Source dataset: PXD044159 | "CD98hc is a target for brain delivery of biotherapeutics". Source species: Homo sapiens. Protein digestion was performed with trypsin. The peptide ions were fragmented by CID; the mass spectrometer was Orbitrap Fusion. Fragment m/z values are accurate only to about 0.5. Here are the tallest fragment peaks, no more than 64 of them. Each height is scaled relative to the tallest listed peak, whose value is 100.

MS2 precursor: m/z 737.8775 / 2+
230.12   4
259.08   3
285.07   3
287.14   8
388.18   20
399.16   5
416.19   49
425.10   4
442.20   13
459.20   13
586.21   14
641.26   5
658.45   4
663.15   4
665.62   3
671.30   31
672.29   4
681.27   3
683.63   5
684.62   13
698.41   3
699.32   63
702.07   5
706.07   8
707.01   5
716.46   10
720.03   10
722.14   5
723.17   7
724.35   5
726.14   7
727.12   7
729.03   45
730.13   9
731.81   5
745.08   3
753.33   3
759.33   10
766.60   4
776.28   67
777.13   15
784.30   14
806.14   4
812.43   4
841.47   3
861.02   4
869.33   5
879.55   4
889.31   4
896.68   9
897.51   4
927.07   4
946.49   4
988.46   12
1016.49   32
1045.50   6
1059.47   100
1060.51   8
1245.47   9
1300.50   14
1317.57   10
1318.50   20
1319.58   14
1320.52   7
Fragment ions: 459.20: y4; 663.15: y6; 776.28: y7; 889.31: y8; 946.49: y9; 1059.47: y10; 287.14: b1; 416.19: b2; 586.21: b4; 699.32: b5; 812.43: b6; 869.33: b7; 1016.49: b8; 1300.50: b11; 442.20: y4-NH3; 759.33: y7-NH3; 399.16: b2-NH3; 681.27: b5-H2O; 259.08: a1; 388.18: a2; 671.30: a5; 841.47: a7; 988.46: a8; 729.03: precursor-H2O(2+); 777.13: y7 isotope; 1060.51: y10 isotope
Hits:
1) [TMT6plex]-GEP[Oxidation]GIP[Oxidation]GFP[Oxidation]GNR | moderate, 75%
2) something unlisted | very low, 25%
Precursor neutral mass: 1473.740 Da